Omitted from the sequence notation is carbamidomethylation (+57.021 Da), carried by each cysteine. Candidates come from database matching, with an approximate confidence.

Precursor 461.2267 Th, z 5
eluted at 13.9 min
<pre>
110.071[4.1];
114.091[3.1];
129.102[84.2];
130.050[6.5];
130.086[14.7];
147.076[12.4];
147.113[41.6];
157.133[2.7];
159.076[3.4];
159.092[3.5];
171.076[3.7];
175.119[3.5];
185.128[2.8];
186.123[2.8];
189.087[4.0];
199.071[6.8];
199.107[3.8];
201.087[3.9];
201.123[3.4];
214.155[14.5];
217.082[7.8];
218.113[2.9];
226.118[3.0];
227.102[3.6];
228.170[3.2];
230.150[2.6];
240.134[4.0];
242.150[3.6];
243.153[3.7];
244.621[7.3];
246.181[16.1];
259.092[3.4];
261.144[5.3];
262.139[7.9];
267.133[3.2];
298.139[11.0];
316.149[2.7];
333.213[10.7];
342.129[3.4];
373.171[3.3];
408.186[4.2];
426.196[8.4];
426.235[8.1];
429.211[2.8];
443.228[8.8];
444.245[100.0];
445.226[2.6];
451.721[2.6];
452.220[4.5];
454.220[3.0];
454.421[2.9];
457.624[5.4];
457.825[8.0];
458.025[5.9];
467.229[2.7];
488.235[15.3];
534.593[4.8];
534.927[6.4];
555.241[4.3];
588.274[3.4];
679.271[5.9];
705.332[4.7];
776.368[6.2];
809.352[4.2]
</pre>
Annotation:
* 147.113 = y1
* 262.139 = y2
* 488.235 = y4
* 244.621 = y4++
* 467.229 = y8++
* 534.593 = y14+++
* 129.102 = y1-H2O
* 130.086 = y1-NH3
* 373.171 = y3-H2O
* 298.139 = b3-NH3
* 426.196 = b4-H2O
* 555.241 = b5-H2O
* 159.076 = a2
* 457.624 = precursor-H2O^5
* 457.825 = precursor-NH3^5
* 342.129 = PED internal
* 458.025 = precursor-NH3^5 isotope
* 534.927 = y14+++ isotope
Peptide matches:
  EGKEEKPEKDAQDTTKPEDK (high)
Formula: C95H156N26O40 | Monoisotopic mass: 2301.0972 Da | Share of listed intensity explained: 43% | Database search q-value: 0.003 | Protein match: Brain acid soluble protein 1 (BASP1, P80724) | Residues: 53-72 | Taxon: Bos taurus | Measured neutral mass: 2301.097 Da | Stretches of unproven order: E1-K6, P7-Q12, D13-K16, P17-E18

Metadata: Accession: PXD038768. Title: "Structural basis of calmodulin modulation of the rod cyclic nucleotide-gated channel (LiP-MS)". The sample derives from Bos taurus. The sample: material: rod outer segment membranes. enzyme=trypsin. Acquisition: HCD on Orbitrap Exploris 480.